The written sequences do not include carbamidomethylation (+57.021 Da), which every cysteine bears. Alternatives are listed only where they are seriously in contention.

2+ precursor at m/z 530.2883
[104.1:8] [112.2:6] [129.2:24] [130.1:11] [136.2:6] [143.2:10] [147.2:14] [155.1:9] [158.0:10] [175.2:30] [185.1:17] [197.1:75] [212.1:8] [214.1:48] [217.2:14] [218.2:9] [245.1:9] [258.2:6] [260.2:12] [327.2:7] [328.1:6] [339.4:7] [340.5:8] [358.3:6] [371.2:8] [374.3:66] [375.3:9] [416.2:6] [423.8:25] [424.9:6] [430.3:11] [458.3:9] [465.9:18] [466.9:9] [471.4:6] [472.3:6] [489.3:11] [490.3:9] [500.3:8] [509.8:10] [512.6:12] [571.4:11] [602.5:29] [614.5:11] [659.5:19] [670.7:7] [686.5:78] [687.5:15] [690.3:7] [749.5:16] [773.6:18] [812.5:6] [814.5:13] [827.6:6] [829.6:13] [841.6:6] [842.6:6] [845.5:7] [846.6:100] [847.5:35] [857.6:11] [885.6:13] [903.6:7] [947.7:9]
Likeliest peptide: GRPFIDQAR
Estimated probability: 99%
Elemental formula: C46H74N16O13 | Precursor error: -0.1 ppm | Explained intensity: 58% | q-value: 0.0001 | Neutral mass: 1058.562 Da | Order taken from the database: G1-R2
Fragment assignments: 175.2 = y1, 197.1 = b2-NH3, 214.1 = b2, 374.3 = y3, 423.8 = y7 2+, 458.3 = b4, 471.4 = y4-H2O, 472.3 = y4-NH3, 489.3 = y4, 571.4 = b5, 602.5 = y5, 686.5 = b6, 687.5 = b6 iso1, 749.5 = y6, 814.5 = b7, 829.6 = y7-NH3, 846.6 = y7, 847.5 = y7 iso1, 885.6 = b8

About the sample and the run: Enzyme used for proteolysis: trypsin. Fragmentation type: HCD. The fragment scans are low resolution (about ±0.5 m/z).